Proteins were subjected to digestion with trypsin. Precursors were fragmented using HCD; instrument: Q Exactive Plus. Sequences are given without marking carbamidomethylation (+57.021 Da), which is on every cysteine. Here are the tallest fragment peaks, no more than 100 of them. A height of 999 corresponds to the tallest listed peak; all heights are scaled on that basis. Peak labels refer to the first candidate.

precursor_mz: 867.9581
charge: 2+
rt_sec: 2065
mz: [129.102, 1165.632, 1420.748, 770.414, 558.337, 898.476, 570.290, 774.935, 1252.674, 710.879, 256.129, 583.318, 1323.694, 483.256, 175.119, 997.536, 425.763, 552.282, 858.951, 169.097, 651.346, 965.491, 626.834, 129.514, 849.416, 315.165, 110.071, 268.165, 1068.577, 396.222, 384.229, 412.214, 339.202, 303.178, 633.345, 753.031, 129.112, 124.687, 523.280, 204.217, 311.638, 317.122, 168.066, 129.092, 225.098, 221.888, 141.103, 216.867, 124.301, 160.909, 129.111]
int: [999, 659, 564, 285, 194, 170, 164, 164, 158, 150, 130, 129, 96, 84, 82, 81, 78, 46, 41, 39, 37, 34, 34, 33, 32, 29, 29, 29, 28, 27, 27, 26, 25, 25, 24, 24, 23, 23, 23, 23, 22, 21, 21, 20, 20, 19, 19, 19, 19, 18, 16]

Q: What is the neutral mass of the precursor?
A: Subtract 1.00728 from the m/z and multiply the result by 2: 1733.902 Da.

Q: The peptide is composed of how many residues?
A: A total of 17 residues.

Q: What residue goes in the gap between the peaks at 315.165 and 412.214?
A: The peaks are 97.049 apart, matching proline (P) with residue mass 97.053.

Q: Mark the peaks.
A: 1165.632 = y11 | 1420.748 = y14 | 770.414 = y7 | 558.337 = y5 | 898.476 = y8 | 570.290 = b6 | 774.935 = y15^2 | 1252.674 = y12 | 710.879 = y14^2 | 256.129 = int(PAS) | 583.318 = y11^2 | 1323.694 = y13 | 483.256 = b5 | 175.119 = y1 | 997.536 = y9 | 552.282 = b6-H2O | 858.951 = precursor-H2O^2 | 169.097 = int(PA) | 965.491 = b10 | 626.834 = y12^2 | 315.165 = b3 | 268.165 = int(PAV) | 1068.577 = y10 | 396.222 = int(PAVQ) | 412.214 = b4 | 303.178 = y2 | 129.112 = Imm-R | 141.103 = int(PA-CO)

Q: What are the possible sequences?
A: GEKPASPAVQPDAALQR (firm, 99%)

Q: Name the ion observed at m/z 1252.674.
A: It is y12 at m/z 1252.674: the last 12 residues (SPAVQPDAALQR), charge 1+.

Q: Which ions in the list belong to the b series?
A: b3, b4, b5, b6 and b10.

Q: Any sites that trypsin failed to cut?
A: Zero missed sites.

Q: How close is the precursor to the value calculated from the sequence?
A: Theoretical m/z 867.9603; mass error -2.5 ppm.